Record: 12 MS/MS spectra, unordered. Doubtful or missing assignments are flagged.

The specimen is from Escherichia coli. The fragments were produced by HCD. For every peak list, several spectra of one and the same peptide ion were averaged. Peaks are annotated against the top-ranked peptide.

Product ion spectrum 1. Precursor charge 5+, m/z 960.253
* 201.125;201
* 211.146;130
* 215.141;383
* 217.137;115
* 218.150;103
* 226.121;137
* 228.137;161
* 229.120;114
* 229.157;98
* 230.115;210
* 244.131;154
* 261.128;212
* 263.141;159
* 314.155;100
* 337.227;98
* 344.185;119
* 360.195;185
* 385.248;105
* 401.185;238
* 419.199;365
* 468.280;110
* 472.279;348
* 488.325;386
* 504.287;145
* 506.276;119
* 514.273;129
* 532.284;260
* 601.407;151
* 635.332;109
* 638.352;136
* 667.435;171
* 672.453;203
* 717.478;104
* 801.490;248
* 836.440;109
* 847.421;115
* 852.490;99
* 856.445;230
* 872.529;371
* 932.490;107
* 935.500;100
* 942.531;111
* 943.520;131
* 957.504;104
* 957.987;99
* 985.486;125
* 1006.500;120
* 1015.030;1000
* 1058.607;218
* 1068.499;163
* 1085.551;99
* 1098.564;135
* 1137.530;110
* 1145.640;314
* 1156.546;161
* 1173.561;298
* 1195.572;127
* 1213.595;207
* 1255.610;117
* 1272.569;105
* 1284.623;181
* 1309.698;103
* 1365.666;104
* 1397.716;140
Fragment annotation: 218.150: y2 +AK | 856.445: y7 | 985.486: y8 +E | 1098.564: y9 +L | 1213.595: y10 +D | 1284.623: y11 +A | 1397.716: y12 +L | 1195.572: b32+++ | 201.125: y2-NH3 | 635.332: y5-NH3
Peptide: AN[+0.9840]HVGDWGTQFGMLIAWLEKQQQENAGEMELADLEGFYRDAK
Match confidence: very weak, 30%
Other possibilities: ANHVGDWGTQFGMLIAWLEKQQQEN[+0.9840]AGEMELADLEGFYRDAK (very weak, 30%); something unlisted (weak, 40%)

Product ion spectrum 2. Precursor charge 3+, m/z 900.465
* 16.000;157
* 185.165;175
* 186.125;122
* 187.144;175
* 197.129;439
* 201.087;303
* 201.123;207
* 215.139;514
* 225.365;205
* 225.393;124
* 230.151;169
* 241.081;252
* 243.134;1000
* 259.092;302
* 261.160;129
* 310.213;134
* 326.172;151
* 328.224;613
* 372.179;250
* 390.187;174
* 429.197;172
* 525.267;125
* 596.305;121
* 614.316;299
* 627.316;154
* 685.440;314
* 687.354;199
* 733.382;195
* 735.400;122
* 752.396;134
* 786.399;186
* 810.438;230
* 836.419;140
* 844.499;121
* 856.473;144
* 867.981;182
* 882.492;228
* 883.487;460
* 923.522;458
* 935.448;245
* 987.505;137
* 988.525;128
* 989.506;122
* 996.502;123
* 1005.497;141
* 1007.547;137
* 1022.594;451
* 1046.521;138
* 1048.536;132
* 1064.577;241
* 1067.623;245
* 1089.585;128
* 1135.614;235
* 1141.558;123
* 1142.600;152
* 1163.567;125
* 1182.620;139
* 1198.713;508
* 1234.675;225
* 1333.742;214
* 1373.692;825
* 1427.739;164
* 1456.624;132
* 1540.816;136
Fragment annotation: 390.187: y3 +EEL | 201.087: b2 +AE | 429.197: b4 +LD | 614.316: b6 +GK | 810.438: b8 +PV | 923.522: b9 +I | 1022.594: b10 +V | 1182.620: b11 +C[+57.0215] | 1427.739: b14 +STG | 1540.816: b15 +I | 243.134: y2-H2O | 372.179: y3-H2O | 596.305: b6-H2O | 1005.497: b21-NH3++ | 310.213: internal PVI
Peptide: AELDGKPVIVC[+57.0215]STGIGGPSTSIAVEEL
Match confidence: strong, 90%

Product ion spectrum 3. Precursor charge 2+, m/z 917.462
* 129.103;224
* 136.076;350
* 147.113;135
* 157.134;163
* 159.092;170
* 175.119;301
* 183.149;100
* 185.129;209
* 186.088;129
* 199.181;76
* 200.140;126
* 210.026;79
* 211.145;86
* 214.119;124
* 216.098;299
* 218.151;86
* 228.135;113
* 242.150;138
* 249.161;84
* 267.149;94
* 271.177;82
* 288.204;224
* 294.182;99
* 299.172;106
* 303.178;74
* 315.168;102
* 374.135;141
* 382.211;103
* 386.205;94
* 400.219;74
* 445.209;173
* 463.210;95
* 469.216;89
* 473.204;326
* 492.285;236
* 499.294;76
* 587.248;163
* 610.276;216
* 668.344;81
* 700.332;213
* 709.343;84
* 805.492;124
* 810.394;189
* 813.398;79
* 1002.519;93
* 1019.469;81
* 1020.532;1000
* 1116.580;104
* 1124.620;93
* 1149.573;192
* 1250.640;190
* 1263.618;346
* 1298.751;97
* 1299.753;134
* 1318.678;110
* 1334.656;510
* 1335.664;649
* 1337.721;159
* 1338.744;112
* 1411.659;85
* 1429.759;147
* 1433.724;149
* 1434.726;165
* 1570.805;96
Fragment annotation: 175.119: y1 +R | 303.178: y3 +AG | 463.210: y4 +C[+57.0215] | 610.276: y5 +F | 709.343: y6 +V | 810.394: y7 +T | 1020.532: y9 +PI | 1149.573: y10 +E | 185.129: b2 +AL | 400.219: b4 +SQ | 499.294: b5 +V | 1002.519: y9-H2O | 382.211: b4-H2O | 157.134: a2 | 299.172: internal QVA | 315.168: internal SQV | 386.205: internal SQVA
Peptide: ALSQVAN[+0.9840]EPITVFC[+57.0215]AGR
Match confidence: very strong, 99%

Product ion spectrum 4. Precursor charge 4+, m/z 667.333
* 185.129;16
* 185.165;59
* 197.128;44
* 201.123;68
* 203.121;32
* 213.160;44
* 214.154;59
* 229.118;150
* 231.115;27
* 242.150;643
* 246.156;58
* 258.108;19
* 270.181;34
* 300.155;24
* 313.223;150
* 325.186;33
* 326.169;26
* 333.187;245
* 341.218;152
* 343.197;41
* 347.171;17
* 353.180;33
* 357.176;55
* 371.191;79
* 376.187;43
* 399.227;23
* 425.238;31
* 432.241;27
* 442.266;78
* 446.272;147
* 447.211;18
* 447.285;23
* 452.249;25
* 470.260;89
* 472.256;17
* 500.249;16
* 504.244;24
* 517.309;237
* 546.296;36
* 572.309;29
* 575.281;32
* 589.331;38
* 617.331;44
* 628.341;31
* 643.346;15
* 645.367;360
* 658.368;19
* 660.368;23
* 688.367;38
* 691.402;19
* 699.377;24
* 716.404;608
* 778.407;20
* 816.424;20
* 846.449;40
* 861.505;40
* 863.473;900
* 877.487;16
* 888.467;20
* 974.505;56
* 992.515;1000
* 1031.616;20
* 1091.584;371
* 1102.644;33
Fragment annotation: 1091.584: y19++ | 185.129: b2 +AL | 643.346: b18+++ | 353.180: b4-NH3
Peptide: ALNADDGKEIWSVSLAEKDGWFSK
Match confidence: weak, 60%
Other possibilities: something unlisted (weak, 40%)

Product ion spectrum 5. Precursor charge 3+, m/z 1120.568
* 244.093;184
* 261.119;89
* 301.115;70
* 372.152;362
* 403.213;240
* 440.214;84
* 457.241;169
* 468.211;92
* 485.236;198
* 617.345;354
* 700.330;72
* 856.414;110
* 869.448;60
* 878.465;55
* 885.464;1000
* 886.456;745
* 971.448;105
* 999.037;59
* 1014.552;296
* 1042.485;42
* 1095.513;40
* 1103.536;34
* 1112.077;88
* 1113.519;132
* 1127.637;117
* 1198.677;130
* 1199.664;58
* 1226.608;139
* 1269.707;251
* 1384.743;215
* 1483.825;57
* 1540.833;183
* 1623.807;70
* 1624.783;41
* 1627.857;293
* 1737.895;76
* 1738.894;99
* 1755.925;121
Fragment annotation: 244.093: b3 +AGD | 372.152: b4 +Q | 485.236: b5 +I | 700.330: b7 +QS | 856.414: b9 +GV | 971.448: b10 +D | 1042.485: b11 +A | 1113.519: b12 +A | 1226.608: b13 +I | 1623.807: b17 | 468.211: b5-NH3 | 1095.513: b12-H2O | 457.241: a5 | 301.115: internal GDQ
Peptide: AGDQIQSGVDAAIKPGN[+0.9840]TLPMRN[+0.9840]IPVGSTVHN[+0.9840]V
Match confidence: strong, 90%

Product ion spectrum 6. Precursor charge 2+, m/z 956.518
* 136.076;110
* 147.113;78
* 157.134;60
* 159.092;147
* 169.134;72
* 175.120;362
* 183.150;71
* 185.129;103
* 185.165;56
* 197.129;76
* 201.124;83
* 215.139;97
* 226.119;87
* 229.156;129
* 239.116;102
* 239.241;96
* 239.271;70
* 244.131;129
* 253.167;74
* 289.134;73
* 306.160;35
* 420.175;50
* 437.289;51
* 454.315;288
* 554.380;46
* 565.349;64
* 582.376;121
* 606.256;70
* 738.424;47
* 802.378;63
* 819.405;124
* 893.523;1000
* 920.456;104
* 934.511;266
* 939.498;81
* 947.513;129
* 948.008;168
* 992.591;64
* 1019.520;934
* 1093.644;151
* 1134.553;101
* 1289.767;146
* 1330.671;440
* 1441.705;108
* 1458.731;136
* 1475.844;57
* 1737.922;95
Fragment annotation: 175.120: y1 +R | 306.160: y2 +M | 819.405: y6 | 920.456: y7 +T | 1019.520: y8 +V | 1134.553: y9 +D | 1330.671: y11 +PV | 1458.731: y12 +Q | 185.129: b2 +AL | 454.315: b4 +LR | 582.376: b5 +Q | 893.523: b8 +PVD | 992.591: b9 +V | 1093.644: b10 +T | 1289.767: b12 +PV | 1475.844: b13 +W | 738.424: b13++ | 1737.922: b15 +MM | 289.134: y2-NH3 | 420.175: y3-NH3 | 606.256: y4-NH3 | 802.378: y6-NH3 | 1441.705: y12-NH3 | 437.289: b4-NH3 | 565.349: b5-NH3 | 157.134: a2 | 554.380: a5 | 947.513: p-H2O++ | 948.008: p-NH3++ | 169.134: internal PV-CO | 197.129: internal PV | 201.124: internal VT | 226.119: internal QP | 159.092: imm. W
Peptide: ALLRQPVDVTPVWMMR
Match confidence: very strong, 99%

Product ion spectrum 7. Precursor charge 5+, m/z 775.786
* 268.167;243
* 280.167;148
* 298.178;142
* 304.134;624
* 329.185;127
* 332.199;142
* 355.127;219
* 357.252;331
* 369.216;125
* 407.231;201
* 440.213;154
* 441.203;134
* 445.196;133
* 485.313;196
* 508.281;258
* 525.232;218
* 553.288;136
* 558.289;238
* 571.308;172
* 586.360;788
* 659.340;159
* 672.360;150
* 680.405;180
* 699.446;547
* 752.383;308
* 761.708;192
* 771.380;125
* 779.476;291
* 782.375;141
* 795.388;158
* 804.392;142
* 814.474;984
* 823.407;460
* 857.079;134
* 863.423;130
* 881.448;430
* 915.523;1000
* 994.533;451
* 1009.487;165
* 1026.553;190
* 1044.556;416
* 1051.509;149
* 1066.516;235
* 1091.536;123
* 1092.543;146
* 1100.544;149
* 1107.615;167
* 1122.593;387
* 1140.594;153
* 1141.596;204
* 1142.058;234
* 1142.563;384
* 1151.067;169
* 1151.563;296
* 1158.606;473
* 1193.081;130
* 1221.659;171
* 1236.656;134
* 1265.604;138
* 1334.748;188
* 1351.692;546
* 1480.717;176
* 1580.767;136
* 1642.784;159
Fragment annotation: 357.252: y3 +IPK | 485.313: y4 +Q | 586.360: y5 +T | 699.446: y6 +L | 814.474: y7 +D | 915.523: y8 +T | 1044.556: y9 +E | 1158.606: y10 +N | 304.134: b3 +AMT | 1480.717: b26++ | 1026.553: y9-H2O | 1140.594: y10-H2O | 1141.596: y10-NH3 | 553.288: b6-H2O | 268.167: internal PVA | 280.167: internal TPV-H2O | 298.178: internal TPV | 329.185: internal TLN | 369.216: internal TPVA | 771.380: internal PVAWWM
Peptide: AMTPVAWWMLHEETVYKGGDTVTLNETDLTQIPK
Match confidence: strong, 90%

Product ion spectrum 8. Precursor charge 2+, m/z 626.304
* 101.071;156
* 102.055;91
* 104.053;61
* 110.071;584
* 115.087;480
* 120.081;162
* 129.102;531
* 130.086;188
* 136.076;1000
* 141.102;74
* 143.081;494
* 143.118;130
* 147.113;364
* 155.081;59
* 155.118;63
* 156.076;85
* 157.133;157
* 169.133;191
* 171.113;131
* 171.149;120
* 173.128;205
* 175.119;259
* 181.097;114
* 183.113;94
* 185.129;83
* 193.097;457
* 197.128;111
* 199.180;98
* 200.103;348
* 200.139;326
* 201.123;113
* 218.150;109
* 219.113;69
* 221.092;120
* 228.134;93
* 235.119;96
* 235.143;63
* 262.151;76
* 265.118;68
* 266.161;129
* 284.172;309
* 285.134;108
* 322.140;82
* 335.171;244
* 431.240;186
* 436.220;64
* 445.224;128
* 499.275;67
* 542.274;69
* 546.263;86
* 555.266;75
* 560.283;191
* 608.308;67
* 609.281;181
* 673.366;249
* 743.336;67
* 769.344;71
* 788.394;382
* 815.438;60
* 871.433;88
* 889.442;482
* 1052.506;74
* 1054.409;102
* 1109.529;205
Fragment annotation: 147.113: y1 +K | 284.172: y2 +H | 431.240: y3 +F | 560.283: y4 +E | 673.366: y5 +I | 788.394: y6 +N[+0.9840] | 889.442: y7 +T | 445.224: y7++ | 1052.506: y8 +Y | 1109.529: y9 +G | 555.266: y9++ | 143.081: b2 +AA | 200.103: b3 +G | 129.102: y1-H2O | 130.086: y1-NH3 | 266.161: y2-H2O | 542.274: y4-H2O | 871.433: y7-H2O | 436.220: y7-H2O++ | 546.263: y9-H2O++ | 115.087: a2 | 193.097: internal GY-CO | 221.092: internal GY | 265.118: internal YT | 285.134: internal FH | 322.140: internal GYT | 102.055: imm. E | 110.071: imm. H | 120.081: imm. F | 136.076: imm. Y
Peptide: AAGYTN[+0.9840]IEFHK
Match confidence: very strong, 99%

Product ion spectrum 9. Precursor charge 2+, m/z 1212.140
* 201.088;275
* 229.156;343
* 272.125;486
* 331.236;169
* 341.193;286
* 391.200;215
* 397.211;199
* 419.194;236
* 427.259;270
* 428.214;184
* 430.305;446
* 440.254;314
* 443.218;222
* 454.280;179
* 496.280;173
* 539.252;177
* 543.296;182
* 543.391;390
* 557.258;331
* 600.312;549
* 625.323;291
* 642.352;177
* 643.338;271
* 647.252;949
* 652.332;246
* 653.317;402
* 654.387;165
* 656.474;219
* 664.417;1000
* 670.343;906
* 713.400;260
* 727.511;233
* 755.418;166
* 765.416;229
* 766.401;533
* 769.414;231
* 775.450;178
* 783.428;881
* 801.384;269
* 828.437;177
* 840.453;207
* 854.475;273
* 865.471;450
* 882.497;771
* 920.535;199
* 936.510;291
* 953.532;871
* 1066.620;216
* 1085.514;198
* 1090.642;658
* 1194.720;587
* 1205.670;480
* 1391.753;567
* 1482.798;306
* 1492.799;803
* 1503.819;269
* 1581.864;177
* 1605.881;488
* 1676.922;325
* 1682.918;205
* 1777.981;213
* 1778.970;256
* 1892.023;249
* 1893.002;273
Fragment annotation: 341.193: y3 +GHK | 454.280: y4 +L | 664.417: y6 +PL | 920.535: y8 +QQ | 1090.642: y10 +GI | 1205.670: y11 +D | 1391.753: y12 +W | 1492.799: y13 +T | 1605.881: y14 +L | 1676.922: y15 +A | 1777.981: y16 +T | 1892.023: y17 +N | 201.088: b2 +AE | 272.125: b3 +A | 419.194: b4 +F | 775.450: y7-NH3 | 801.384: b8-NH3 | 391.200: a4 | 1778.970: y16 M+1 | 1893.002: y17 M+1
Peptide: AEAFLNTALTWDGIQQPLLGHK
Match confidence: very strong, 99%

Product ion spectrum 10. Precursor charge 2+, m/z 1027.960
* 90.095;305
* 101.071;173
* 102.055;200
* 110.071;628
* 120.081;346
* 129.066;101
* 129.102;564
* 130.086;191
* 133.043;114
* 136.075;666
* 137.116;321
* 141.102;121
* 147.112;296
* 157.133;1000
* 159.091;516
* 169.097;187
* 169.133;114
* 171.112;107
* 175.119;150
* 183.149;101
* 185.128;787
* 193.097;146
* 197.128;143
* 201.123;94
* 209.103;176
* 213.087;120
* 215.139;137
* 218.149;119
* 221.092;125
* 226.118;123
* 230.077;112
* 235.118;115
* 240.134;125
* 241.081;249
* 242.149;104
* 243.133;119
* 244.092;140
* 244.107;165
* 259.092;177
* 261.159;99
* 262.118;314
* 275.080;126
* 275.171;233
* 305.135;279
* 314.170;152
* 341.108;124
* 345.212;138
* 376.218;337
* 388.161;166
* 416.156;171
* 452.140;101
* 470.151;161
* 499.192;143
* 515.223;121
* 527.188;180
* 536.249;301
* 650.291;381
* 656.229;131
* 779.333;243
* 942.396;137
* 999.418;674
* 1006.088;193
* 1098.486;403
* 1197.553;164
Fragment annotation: 147.112: y1 +K | 218.149: y2 +A | 275.171: y3 +G | 376.218: y4 +T | 536.249: y5 +C[+57.0215] | 650.291: y6 +N | 779.333: y7 +E | 942.396: y8 +Y | 999.418: y9 +G | 1098.486: y10 +V | 1197.553: y11 +V | 185.128: b2 +AI | 314.170: b3 +E | 129.102: y1-H2O | 130.086: y1-NH3 | 201.123: y2-NH3 | 157.133: a2 | 101.071: internal GA-CO | 129.066: internal GA | 193.097: internal GY-CO | 215.139: internal IE-CO | 221.092: internal GY | 230.077: internal N[+0.9840]GG | 241.081: internal EE-H2O | 243.133: internal IE | 244.092: internal EN | 244.107: internal GW | 259.092: internal EE | 275.080: internal NC[+57.0215] | 416.156: internal N[+0.9840]GGW | 102.055: imm. E | 133.043: imm. C(cam) | 136.075: imm. Y | 159.091: imm. W
Peptide: AIEEN[+0.9840]GGWVVGYENC[+57.0215]TGAK
Match confidence: very strong, 99%

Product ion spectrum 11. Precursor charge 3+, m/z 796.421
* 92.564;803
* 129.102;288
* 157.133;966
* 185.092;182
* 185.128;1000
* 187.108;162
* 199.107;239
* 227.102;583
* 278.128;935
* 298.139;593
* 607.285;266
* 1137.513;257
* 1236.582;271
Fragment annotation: 278.128: y2 +CR | 607.285: y5 +TLD | 1137.513: y10 | 1236.582: y11 +V | 185.128: b2 +AL | 157.133: a2 | 185.092: internal SP | 187.108: internal VS | 199.107: internal PE-CO | 227.102: internal PE | 298.139: internal PEA
Peptide: ALVSPEAIGSLIVTKEGDTLDCR
Match confidence: weak, 60%
Other possibilities: something unlisted (weak, 40%)

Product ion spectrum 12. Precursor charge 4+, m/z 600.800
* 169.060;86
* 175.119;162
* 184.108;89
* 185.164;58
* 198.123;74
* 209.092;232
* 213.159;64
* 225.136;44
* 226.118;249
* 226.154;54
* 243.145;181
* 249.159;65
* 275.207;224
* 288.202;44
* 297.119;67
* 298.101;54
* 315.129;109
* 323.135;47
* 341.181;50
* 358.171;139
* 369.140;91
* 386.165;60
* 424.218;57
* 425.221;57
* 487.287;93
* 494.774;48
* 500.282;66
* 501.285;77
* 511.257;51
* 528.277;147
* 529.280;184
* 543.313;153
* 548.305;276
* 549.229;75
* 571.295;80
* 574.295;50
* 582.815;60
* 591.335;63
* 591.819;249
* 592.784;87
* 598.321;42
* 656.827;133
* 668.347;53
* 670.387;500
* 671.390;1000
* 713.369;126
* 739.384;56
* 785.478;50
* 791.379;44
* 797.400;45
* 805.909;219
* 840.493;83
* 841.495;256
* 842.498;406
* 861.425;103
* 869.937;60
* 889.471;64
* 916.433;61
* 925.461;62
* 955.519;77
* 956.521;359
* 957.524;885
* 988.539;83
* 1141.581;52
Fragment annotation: 275.207: y2 +KK | 487.287: y4 +PN[+0.9840] | 916.433: y8 | 1141.581: y10 +PK | 571.295: y10++ | 656.827: y12++ +GN | 713.369: y13++ +L | 805.909: y15++ +GQ | 869.937: y16++ +Q | 315.129: b3 +ANE | 386.165: b4 +A | 549.229: b5 +Y | 598.321: y5-NH3 | 797.400: y15-NH3++ | 861.425: y16-NH3++ | 169.060: b2-NH3 | 297.119: b3-H2O | 298.101: b3-NH3 | 369.140: b4-NH3 | 358.171: a4
Peptide: ANEAYLQGQLGNPKGEDQPN[+0.9840]KK
Match confidence: very strong, 99%